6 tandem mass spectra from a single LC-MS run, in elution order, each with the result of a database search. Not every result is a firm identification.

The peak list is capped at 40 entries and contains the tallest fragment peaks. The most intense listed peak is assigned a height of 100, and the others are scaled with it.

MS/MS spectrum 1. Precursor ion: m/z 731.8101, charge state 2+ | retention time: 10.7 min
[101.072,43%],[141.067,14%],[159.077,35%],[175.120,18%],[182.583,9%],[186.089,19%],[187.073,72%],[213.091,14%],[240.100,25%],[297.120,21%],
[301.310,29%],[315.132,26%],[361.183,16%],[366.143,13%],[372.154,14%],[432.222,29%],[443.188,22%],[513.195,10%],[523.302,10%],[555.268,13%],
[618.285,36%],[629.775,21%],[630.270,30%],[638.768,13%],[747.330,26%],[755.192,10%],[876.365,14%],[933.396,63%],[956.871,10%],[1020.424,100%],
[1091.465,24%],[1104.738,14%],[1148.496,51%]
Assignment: GEQGASGEEGEAGER (99%)
Modified residues: none; Calculated monoisotopic mass: 1461.5968 Da; Intensity explained: 81%; Bonds covered: 11 of 14; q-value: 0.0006; Source protein: Collagen alpha-1(IX) chain (COL9A1, P20849); Position in protein: 676-690; Residues whose order the peaks leave open: G1-E2, G10-E11, G13-E14
Peak annotations:
1020.424 y10
187.073 b2
933.396 y9
1148.496 y12
101.072 immonium Q
618.285 y6
159.077 a2
630.270 y13-NH3²⁺
432.222 y4
315.132 b3
747.330 y7
1091.465 y11
443.188 b5
297.120 b3-H2O
629.775 y13-H2O²⁺
186.089 QG internal
175.120 y1
361.183 y3
876.365 y8
372.154 b4
638.768 y13²⁺
513.195 b6-NH3

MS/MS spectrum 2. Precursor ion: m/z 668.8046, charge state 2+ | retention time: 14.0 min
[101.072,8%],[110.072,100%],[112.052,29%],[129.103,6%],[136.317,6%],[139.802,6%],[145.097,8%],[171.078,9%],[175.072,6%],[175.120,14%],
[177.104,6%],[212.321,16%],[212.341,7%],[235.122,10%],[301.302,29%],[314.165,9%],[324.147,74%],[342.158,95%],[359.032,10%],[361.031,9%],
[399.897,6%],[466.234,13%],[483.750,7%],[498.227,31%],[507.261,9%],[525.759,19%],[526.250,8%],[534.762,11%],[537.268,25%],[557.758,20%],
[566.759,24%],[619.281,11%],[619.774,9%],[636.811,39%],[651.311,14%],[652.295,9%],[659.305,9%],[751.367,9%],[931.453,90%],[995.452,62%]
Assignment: GFHPM[Oxidation]VDSSTSR (99%)
Modified residues: oxidation on M5; Calculated monoisotopic mass: 1335.5877 Da; Intensity explained: 68%; Bonds covered: 6 of 11; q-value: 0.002; Source protein: Chitinase-3-like protein 2 (CHI3L2, Q15782); Position in protein: 110-121; Residues whose order the peaks leave open: G1-F2, P4-M5, S8-S11
Peak annotations:
110.072 immonium H
342.158 b3
931.453 y9-CH4SO
324.147 b3-H2O
995.452 y9
498.227 y9²⁺
537.268 y5
566.759 y10²⁺
557.758 y10-H2O²⁺
175.120 y1
534.762 y10-CH4SO²⁺
235.122 HP internal
751.367 y7
652.295 y6
314.165 a3
175.072 SS internal
177.104 a2

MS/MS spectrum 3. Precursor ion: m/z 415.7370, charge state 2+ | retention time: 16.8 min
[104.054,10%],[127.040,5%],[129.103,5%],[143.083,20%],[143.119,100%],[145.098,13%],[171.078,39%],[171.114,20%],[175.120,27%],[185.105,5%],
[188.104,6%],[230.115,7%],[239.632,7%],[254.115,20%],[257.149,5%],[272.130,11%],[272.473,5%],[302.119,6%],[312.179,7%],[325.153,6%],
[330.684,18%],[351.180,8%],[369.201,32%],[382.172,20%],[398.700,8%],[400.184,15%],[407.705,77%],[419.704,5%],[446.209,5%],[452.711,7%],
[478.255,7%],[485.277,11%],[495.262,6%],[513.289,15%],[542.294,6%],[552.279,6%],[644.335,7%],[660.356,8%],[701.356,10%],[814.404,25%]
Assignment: unidentified

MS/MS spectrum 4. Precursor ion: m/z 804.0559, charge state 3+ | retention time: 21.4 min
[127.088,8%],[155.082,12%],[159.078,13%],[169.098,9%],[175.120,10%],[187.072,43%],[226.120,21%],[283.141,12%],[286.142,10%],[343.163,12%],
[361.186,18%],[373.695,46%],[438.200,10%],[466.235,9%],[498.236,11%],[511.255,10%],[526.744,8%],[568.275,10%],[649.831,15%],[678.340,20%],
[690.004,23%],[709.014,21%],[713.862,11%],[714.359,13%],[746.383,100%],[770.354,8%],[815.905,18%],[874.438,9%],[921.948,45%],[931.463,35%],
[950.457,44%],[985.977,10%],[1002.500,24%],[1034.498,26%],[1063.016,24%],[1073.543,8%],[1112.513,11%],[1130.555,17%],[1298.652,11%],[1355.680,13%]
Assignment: no confident match

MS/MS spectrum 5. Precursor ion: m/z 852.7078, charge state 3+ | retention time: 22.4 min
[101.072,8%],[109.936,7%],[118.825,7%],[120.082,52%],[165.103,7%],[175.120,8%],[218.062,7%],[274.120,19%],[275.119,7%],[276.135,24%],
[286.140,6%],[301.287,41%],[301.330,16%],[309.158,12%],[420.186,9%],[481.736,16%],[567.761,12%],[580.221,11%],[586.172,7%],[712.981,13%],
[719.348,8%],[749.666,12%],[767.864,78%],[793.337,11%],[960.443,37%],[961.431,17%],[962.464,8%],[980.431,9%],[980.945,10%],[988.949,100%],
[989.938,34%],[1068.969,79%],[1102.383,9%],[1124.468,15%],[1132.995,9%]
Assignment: GSFQC[Carbamidomethyl]GPC[Carbamidomethyl]QPGFVGDQASGC[Carbamidomethyl]QRR (90%)
Modified residues: carbamidomethylation on C5, carbamidomethylation on C8 and carbamidomethylation on C20; Calculated monoisotopic mass: 2555.0852 Da; Intensity explained: 67%; Bonds covered: 8 of 22; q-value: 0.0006; Source protein: Cartilage oligomeric matrix protein (COMP, P49747); Position in protein: 202-224; Residues whose order the peaks leave open: G1-F3, P7-Q9, P10-V13, G14-D15, Q16-R22
Peak annotations:
988.949 y18²⁺
1068.969 y19²⁺
767.864 y14²⁺
120.082 immonium F
960.443 y17²⁺
276.135 FQ internal
274.120 b3-H2O
481.736 y8²⁺
567.761 y10²⁺
580.221 b5
1132.995 y20²⁺
420.186 b4
980.431 y18-NH3²⁺
101.072 immonium Q
962.464 y8
175.120 y1
218.062 C[Carbamidomethyl]G internal

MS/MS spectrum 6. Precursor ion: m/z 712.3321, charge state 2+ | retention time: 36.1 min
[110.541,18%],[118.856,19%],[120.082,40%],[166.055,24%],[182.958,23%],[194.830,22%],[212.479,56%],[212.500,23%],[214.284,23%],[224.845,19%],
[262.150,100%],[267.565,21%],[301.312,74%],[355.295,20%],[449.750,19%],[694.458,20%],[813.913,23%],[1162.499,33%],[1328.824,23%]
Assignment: unidentified

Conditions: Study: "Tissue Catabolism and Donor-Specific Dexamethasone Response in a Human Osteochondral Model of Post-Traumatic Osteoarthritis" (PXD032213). Sampled organism(s): Homo sapiens. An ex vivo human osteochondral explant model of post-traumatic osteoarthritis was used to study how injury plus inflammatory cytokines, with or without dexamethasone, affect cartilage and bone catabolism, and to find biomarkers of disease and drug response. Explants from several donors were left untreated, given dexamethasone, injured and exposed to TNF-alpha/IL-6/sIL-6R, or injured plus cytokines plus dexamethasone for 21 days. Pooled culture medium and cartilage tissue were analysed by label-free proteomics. Sample conditions: material: explant culture medium; clinical group: normal (Collins grade 0-1); treatment: no treatment; time: pooled medium days 3-21; medium: low-glucose phenol red-free DMEM. The proteins underwent trypsin digestion. These are HCD spectra acquired on Q Exactive HF-X.